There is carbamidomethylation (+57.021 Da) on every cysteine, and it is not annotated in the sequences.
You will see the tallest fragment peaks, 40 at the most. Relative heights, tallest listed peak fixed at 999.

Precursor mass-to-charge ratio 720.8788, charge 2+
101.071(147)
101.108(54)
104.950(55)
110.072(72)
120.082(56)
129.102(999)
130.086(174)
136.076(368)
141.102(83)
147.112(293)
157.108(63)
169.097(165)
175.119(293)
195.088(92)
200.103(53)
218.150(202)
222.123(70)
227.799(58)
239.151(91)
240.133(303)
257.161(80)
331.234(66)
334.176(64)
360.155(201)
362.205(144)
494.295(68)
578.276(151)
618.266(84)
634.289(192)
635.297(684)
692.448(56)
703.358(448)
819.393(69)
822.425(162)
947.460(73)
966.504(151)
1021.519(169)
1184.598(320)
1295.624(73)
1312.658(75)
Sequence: KQYAQAEQYLAK (prob. 0.99)
Intensity explained: 54% | Protein: Tetratricopeptide repeat protein (MXAN_2000, Q1DAT8) | Residues: 19-30 | Measured neutral mass: 1439.743 Da
Matched peaks: y1-H2O = 129.102, Imm-Y = 136.076, y10 = 1184.598, b2-NH3 = 240.133, y1 = 147.112, y2 = 218.150, y1-NH3 = 130.086, y9 = 1021.519, y7 = 822.425, Imm-Q = 101.071, b2-H2O = 239.151, b2 = 257.161, y11 = 1312.658, b8 = 947.460, y11-NH3 = 1295.624, b7 = 819.393, y4 = 494.295, y3 = 331.234, a1 = 101.108

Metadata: The sample is from Myxococcus xanthus DK 1622. Sample details: strain: DK1622 derivative. Digestion of the proteins employed trypsin. Instrument: Q Exactive.